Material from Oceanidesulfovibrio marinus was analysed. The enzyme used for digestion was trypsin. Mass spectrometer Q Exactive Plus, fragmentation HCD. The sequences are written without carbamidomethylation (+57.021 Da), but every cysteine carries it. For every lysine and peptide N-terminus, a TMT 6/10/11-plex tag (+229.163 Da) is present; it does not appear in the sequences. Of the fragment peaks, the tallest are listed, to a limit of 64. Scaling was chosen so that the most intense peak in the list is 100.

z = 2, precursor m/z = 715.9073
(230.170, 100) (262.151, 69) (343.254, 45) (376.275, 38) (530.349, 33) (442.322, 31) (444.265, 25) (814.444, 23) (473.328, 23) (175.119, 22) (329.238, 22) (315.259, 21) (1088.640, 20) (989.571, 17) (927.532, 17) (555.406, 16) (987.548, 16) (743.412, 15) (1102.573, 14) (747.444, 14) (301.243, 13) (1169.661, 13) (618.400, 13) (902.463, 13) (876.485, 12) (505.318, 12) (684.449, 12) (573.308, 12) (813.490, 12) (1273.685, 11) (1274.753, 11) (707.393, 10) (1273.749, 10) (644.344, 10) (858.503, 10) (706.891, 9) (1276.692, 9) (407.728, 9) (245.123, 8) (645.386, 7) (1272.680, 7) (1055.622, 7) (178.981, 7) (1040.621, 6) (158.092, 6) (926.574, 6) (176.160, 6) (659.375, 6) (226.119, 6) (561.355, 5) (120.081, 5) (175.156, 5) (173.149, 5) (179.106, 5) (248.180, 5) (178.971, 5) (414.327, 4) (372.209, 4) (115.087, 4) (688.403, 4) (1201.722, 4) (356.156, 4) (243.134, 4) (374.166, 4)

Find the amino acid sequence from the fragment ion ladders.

For the precursor at m/z 715.9073 in charge state 2+, the neutral mass is 1429.800 Da.

y series read C-terminus first; origin at water plus a proton (19.018):
y1 175.119: +156.101 = R
y2 262.151: +87.032 = S
y(n) 688.403: +426.252 = a gap (residues unknown)
y(n) 858.503: +170.100 = a mass that would fit A + V, or G + L/I
y(n) 987.548: +129.045 = E
y(n) 1102.573: +115.025 = D
Last y ion to MH+: 328.23 = V with the terminal +229.16

With a proton (1.007) as the starting point, the b ladder from the N-terminus reads:
b1 329.238: +328.231 = V with the terminal +229.16
b2 444.265: +115.027 = D
b3 573.308: +129.043 = E
b4 644.344: +71.036 = A
b5 743.412: +99.068 = V
b6 814.444: +71.032 = A
b7 927.532: +113.088 = L/I
b8 1040.621: +113.089 = L/I
b9 1169.661: +129.040 = E
Beyond the last b ion, up to the whole peptide (MH+, less water): 243.14 = a mass that would fit R + S

VDEAVALLESR is the matched peptide, and its calculated mass is 1429.798 Da. Caveat: nothing in these steps tells L from I.

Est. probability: 0.99
Matched peaks: 158.092 is y1-NH3, 175.119 is y1, 230.170 is cleaved tag, 245.123 is y2-NH3, 262.151 is y2, 301.243 is a1, 329.238 is b1, 374.166 is y3-NH3, 444.265 is b2, 573.308 is b3, 644.344 is b4, 688.403 is y6, 707.393 is prec-NH3++, 743.412 is b5, 814.444 is b6, 858.503 is y8, 927.532 is b7, 987.548 is y9, 1040.621 is b8, 1102.573 is y10, 1169.661 is b9
Likely interfering peptide: IVLEELEK (2+, m/z 715.95): 376.275 is y1, 442.322 is b2, 505.318 is y2, 555.406 is b3, 618.400 is y3, 684.449 is b4, 747.444 is y4, 813.490 is b5, 876.485 is y5, 926.574 is b6, 989.571 is y6, 1055.622 is b7, 1088.640 is y7